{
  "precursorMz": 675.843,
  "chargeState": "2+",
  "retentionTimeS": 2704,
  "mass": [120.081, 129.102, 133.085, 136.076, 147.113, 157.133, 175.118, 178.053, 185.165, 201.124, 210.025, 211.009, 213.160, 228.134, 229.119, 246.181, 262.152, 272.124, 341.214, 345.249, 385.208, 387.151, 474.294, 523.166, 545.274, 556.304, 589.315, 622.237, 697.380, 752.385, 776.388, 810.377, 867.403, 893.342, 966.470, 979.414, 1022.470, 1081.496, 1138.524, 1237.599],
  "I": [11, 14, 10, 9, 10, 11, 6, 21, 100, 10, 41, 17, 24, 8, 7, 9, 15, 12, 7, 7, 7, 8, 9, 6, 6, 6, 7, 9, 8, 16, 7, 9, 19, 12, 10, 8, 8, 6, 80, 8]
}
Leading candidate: LVGDVDYDEVVK
Confidence: 0.99
Modified residues: none; Observed mass: 1349.671 Da
Peaks accounted for: y1-H2O 129.102 | Imm-Y 136.076 | y1 147.113 | a2 185.165 | int. EV-CO 201.124 | b2 213.160 | int. EV 229.119 | y2 246.181 | int. VGD 272.124 | y3 345.249 | b4 385.208 | int. GDVD 387.151 | y4 474.294 | int. DYDE 523.166 | y5 589.315 | y6 752.385 | y7 867.403 | y8 966.470 | y9 1081.496 | y10 1138.524 | y11 1237.599

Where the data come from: Digestion protease: trypsin. Spectra from Q Exactive, fragmentation method HCD.